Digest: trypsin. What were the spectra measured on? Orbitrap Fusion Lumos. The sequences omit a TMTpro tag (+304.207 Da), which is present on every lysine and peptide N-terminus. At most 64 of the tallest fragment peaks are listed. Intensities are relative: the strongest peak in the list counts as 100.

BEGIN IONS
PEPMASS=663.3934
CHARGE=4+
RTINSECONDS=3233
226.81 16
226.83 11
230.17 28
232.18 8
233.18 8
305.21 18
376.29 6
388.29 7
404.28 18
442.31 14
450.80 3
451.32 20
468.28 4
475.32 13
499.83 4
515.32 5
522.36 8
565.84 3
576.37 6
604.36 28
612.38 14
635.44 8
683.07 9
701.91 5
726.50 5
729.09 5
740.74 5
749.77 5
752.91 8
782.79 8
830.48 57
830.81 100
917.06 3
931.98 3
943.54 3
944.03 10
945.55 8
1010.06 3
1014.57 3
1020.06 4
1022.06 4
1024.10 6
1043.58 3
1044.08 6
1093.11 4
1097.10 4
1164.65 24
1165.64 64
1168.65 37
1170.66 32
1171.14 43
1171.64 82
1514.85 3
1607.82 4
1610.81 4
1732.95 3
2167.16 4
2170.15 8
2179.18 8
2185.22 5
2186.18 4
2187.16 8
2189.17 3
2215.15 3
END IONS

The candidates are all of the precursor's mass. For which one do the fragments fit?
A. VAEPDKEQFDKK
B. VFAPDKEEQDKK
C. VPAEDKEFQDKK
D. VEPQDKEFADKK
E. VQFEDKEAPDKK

A, i.e. VAEPDKEQFDKK.

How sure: high
Labelled peaks: 305.21 [whole tag]; 376.29 [a1+]; 404.28 [b1+]; 442.31 [y2++]; 451.32 [y1+]; 468.28 [y6+++]; 475.32 [b2+]; 499.83 [y3++]; 576.37 [a3+]; 604.36 [b3+]; 612.38 [y7+++]; 683.07 [y9+++]; 701.91 [y6++]; 749.77 [y11+++]; 1024.10 [y9++]